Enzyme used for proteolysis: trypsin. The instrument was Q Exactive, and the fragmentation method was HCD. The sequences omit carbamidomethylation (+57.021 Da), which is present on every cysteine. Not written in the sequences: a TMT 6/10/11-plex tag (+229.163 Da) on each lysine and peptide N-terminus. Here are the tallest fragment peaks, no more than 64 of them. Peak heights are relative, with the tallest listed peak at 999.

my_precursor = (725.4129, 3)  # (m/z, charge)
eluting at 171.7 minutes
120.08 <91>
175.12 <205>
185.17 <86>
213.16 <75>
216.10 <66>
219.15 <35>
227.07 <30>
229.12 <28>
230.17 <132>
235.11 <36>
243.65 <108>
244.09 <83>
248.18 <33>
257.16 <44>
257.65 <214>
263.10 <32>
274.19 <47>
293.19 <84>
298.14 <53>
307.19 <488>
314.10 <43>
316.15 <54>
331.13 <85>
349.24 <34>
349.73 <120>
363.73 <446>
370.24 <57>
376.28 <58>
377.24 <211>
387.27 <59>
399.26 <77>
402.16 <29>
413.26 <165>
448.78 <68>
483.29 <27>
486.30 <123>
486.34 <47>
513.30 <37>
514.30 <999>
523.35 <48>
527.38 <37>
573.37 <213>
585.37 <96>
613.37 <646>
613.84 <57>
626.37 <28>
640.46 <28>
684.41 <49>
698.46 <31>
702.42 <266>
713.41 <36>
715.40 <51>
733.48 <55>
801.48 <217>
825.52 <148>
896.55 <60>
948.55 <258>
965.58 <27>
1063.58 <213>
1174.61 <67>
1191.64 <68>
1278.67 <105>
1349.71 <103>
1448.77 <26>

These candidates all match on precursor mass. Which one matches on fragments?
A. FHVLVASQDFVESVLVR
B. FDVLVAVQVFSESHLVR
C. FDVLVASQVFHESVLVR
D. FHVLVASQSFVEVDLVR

The answer is A. Matched fragment ions of the b and y series: 24 for A, 4 for B, 7 for C and 18 for D.

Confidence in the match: confident, 99%
Assignments:
ion	m/z
b2	514.30
b3	613.37
b3++	307.19
b4++	363.73
y6	702.42
y8	948.55
y7	801.48
b2++	257.65
y9	1063.58
y5	573.37
b1	377.24
y1	175.12
b5++	413.26
b5	825.52
whole tag	230.17
a2	486.30
y11	1278.67
y12	1349.71
a3	585.37
immonium F	120.08
internal VL-CO	185.17
internal SQD	331.13
internal QD	244.09
internal VL	213.16
b6++	448.78
y10	1191.64
y10-NH3	1174.61
internal SQ	216.10
b6	896.55
y3	387.27
b9++	613.84
y3-NH3	370.24
internal VES	316.15
internal VES-H2O	298.14
y6-H2O	684.41
y4	486.34
y2	274.19
y2-NH3	257.16
internal DF-CO	235.11
a1	349.24
internal DF	263.10
internal ASQD	402.16
internal VE	229.12
b7-H2O	965.58
b7-H2O++	483.29
y13	1448.77